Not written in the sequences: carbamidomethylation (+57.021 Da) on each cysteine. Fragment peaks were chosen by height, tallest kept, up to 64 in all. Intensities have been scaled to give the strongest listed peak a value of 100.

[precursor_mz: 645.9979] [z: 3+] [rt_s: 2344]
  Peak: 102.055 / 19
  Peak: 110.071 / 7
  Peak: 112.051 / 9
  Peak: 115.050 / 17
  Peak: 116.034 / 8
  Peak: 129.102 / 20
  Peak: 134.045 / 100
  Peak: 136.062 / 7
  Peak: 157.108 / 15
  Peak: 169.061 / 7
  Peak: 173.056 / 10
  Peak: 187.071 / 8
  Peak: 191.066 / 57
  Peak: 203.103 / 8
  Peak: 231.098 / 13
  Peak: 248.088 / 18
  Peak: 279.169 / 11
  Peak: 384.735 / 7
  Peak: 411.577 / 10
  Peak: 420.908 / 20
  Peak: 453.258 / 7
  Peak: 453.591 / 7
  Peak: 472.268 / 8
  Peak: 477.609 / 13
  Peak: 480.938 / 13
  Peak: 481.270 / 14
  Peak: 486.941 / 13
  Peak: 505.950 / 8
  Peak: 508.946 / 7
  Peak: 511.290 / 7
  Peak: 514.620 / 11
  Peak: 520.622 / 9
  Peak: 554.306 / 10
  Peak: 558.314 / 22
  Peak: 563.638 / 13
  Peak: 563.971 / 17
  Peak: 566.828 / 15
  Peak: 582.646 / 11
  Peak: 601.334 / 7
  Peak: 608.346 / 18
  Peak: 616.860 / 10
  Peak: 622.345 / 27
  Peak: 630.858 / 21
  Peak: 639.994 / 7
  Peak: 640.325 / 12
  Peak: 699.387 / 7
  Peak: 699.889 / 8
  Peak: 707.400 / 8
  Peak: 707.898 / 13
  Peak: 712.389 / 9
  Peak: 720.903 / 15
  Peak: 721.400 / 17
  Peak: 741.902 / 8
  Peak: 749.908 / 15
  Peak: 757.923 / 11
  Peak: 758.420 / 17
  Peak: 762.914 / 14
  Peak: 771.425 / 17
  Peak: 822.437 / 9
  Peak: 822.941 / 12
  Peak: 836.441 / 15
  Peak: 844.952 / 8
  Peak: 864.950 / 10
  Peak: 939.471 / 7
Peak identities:
y1	134.045
y2	191.066
y3	248.088
b4²⁺	279.169
b9²⁺	566.828
b10²⁺	630.858
b14²⁺	844.952
y1-H2O	116.034
y2-H2O	173.056
b9-NH3²⁺	558.314
b10-NH3²⁺	622.345
b12-H2O²⁺	720.903
b12-NH3²⁺	721.400
b13-H2O²⁺	771.425
b14-NH3²⁺	836.441
b15-NH3²⁺	864.950
parent-H2O³⁺	639.994
parent-NH3³⁺	640.325
internal-GG	115.050
internal-EG-H2O	169.061
internal-EG	187.071
internal-TT	203.103
internal-TE	231.098
immonium E	102.055
Proposed sequence: RPFRPRPPQQPTTEGGD
Estimated probability: 75%
Close rivals: anything else - 25%

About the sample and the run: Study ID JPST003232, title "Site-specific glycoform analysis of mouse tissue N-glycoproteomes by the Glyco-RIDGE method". The sample is from Mus musculus. The sample: material: testis. Proteins were digested with trypsin. The measurements were made on LTQ Orbitrap Velos.